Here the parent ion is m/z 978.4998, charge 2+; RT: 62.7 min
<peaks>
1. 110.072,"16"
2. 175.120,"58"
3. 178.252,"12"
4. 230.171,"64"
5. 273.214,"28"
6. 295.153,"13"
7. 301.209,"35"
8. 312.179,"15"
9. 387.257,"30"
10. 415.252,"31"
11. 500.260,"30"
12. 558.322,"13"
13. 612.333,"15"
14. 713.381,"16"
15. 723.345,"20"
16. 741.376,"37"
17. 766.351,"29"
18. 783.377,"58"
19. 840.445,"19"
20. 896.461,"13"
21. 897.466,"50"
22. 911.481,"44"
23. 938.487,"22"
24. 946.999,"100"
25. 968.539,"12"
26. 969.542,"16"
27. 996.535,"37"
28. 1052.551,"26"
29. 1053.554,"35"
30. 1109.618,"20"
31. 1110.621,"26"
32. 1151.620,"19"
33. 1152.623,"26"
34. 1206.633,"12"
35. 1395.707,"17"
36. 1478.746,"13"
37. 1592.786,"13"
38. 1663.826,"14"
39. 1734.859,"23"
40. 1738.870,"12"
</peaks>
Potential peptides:
1) (tmt)-ANM(ox)NEVGVIPGETSHR (99%)
Chemical formula: C78[13C]4H135N24[15N]O28S; Error: +6.0 ppm; Share of listed intensity explained: 64%; Bond coverage: 9 of 15; Neutral mass: 1954.985 Da; Residues the ladder does not order: M3-E5, G7-V8, P10-E12, T13-S14
Fragment assignments: Imm-H at 110.072; y1 at 175.120; whole tag at 230.171; a1 at 273.214; y2-NH3 at 295.153; b1 at 301.209; y2 at 312.179; a2 at 387.257; b2 at 415.252; y4 at 500.260; b4-CH4SO at 612.333; b5-CH4SO at 741.376; y7-NH3 at 766.351; y7 at 783.377; b6-CH4SO at 840.445; y8 at 896.461; b7-CH4SO at 897.466; b8-CH4SO at 996.535; y10 at 1052.551; b9-CH4SO at 1109.618; b9-CH4SO M+1 at 1110.621; y11 at 1151.620; y11 M+1 at 1152.623

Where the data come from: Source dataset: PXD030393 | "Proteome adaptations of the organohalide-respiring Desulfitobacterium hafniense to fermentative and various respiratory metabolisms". The specimen is from Desulfitobacterium hafniense DCB-2. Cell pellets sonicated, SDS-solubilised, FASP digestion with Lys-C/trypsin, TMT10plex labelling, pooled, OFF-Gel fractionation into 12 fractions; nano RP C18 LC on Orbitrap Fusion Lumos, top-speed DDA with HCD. Peptides were generated by digestion with trypsin. Setup: Orbitrap Fusion Lumos, HCD.